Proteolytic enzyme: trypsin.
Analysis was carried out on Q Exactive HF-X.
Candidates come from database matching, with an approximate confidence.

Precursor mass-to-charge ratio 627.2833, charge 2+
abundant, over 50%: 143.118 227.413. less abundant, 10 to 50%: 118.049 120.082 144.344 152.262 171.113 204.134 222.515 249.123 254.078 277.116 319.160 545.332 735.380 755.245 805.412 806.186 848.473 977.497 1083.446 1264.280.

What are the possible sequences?
GIC(+45.99)EMELLDGK (confidence 99%)

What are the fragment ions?
143.118 a2; 171.113 b2; 204.134 y2; 319.160 y3; 545.332 y5; 805.412 y7; 1083.446 y9

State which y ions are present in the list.
y2, y3, y5, y7 and y9.

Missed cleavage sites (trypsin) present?
Missed cleavages: none.